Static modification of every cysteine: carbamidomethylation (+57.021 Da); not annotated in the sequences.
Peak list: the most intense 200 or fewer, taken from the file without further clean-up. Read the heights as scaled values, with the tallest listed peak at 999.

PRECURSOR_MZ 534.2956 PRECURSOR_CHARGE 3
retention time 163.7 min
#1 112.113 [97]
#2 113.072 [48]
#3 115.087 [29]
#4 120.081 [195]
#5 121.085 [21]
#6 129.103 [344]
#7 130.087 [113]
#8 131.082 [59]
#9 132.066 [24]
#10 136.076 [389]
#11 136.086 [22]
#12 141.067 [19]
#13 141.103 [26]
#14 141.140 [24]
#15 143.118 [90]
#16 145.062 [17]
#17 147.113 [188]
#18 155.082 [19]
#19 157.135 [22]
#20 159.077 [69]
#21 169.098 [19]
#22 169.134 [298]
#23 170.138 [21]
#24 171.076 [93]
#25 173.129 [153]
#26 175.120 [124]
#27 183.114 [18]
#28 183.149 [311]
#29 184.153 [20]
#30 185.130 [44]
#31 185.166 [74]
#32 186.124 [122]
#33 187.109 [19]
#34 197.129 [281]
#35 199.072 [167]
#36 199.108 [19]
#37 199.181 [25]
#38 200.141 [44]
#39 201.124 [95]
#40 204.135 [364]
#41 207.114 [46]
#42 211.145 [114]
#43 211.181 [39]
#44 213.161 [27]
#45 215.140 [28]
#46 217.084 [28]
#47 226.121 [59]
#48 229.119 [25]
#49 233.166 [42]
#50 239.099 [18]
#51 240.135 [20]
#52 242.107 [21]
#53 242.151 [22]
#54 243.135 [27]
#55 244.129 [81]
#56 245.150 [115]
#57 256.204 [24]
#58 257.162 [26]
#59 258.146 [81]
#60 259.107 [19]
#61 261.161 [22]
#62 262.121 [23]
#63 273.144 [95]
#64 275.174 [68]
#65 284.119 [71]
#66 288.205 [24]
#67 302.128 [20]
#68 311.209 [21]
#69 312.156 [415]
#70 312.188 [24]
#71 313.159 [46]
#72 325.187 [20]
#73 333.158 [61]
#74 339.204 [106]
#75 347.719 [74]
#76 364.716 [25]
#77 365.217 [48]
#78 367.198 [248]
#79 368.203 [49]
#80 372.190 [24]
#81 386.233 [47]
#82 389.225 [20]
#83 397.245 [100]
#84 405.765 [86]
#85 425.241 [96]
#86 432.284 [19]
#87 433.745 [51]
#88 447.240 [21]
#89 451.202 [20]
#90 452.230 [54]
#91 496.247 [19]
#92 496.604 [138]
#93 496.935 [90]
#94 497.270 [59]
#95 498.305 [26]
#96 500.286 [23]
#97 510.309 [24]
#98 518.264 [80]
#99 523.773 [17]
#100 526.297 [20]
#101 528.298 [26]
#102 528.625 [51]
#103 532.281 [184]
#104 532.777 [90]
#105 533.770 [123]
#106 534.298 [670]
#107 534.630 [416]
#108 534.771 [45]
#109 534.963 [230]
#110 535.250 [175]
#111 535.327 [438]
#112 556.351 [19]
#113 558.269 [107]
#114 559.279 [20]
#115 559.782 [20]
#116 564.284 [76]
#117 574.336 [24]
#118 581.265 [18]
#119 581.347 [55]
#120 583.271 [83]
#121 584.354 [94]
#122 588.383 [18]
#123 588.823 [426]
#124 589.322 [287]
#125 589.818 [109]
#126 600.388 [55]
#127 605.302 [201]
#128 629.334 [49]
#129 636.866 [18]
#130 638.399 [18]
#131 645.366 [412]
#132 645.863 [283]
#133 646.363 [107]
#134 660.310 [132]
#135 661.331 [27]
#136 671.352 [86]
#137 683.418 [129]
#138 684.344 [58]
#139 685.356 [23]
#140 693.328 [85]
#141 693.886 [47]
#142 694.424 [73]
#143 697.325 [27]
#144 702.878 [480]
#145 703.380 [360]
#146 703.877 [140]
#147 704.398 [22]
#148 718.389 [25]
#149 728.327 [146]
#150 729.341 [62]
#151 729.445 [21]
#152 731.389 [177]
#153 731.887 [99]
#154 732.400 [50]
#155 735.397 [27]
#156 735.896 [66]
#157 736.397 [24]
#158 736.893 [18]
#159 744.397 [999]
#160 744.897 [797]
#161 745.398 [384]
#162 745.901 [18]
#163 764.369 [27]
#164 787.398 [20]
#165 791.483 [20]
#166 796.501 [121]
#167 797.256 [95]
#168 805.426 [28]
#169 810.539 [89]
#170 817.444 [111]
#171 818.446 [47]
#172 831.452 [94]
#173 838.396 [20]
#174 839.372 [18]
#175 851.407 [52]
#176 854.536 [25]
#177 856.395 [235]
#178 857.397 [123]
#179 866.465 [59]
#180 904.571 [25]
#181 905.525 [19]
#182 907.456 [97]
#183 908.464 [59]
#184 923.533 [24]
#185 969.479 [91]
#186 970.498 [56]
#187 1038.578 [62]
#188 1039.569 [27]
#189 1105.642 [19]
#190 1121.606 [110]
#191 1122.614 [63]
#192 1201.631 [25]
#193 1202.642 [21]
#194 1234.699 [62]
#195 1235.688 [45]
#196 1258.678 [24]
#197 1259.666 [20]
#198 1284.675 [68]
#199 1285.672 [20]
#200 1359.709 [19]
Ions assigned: 147.113 y1, 204.135 y2, 367.198 y3, 583.271 y5, 907.456 y8, 532.281 y9²⁺, 588.823 y10²⁺, 645.366 y11²⁺, 702.878 y12²⁺, 731.389 y13²⁺, 197.129 b2, 312.156 b3, 425.241 b4, 694.424 b6, 347.719 b6²⁺, 791.483 b7, 904.571 b8, 1105.642 b10, 129.103 y1-H2O, 130.087 y1-NH3, 186.124 y2-H2O, 187.109 y2-NH3, 523.773 y9-NH3²⁺, 339.204 b6-NH3²⁺, 112.113 a1, 169.134 a2, 397.245 a4, 528.625 precursor-NH3³⁺, 534.298 precursor³⁺, 325.187 internal PLN, 498.305 internal DLLR, 136.076 Imm-Y, 170.138 a2+i, 313.159 b3+i, 368.203 y3+i, 534.630 precursor³⁺+i, 534.963 precursor³⁺+2i, 589.322 y10²⁺+i, 589.818 y10²⁺+2i, 645.863 y11²⁺+i, 646.363 y11²⁺+2i, 703.380 y12²⁺+i, 703.877 y12²⁺+2i, 731.887 y13²⁺+i, 908.464 y8+i
Interpretation: [Delta:H(2)C(2)]-LGDLLRPLNSEYGK (0.40); [Delta:H(2)C(2)]-LGDILRPLNSEYGK (0.40)
Measured neutral mass: 1599.865 Da

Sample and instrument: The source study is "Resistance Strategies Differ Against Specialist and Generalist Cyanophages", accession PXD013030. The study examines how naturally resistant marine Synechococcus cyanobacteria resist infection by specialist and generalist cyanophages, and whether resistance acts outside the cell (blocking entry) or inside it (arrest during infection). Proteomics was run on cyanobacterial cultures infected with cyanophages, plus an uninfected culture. Experimental condition: organism: Synechococcus; treatment: cyanophage infection. Cleaved with trypsin. Instrument = Q Exactive; fragmentation = HCD.